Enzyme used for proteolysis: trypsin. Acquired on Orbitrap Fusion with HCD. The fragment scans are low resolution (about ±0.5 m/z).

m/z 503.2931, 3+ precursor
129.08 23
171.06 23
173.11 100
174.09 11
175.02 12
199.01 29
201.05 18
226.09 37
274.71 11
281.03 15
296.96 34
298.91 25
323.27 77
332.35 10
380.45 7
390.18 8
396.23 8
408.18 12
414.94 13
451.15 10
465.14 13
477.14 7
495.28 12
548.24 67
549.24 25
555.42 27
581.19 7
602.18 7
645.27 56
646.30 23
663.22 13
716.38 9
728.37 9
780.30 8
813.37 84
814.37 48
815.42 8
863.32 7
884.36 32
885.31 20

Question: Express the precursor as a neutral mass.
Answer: 1506.857 Da = 3 × (m/z − 1.00728).

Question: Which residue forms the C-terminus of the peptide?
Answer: R, that is, arginine.

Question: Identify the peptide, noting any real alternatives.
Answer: SLPTPKAPAPPLYR
Match probability: 99%

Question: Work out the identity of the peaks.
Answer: {"a2": 173.11, "y1": 175.02, "b2": 201.05, "y3++": 226.09, "y4++": 274.71, "y5++": 323.27, "y3": 451.15, "y4": 548.24, "y4 isotope": 549.24, "y10++": 555.42, "y5": 645.27, "y5 isotope": 646.30, "y6": 716.38, "y7": 813.37, "y7 isotope": 814.37, "b9": 863.32, "y8": 884.36, "y8 isotope": 885.31}

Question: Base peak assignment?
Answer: Ion: a2. m/z: 173.11. Corresponds to the first 2 residues (SL), charge 1+, minus CO.

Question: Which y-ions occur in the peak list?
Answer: y1, y3, y4, y5, y6, y7, y8 and y10.

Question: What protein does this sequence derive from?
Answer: Large ribosomal subunit protein eL20 (RPL18A, Q7ZYQ8), residues 18 to 31; number of other genes with the same peptide: 1.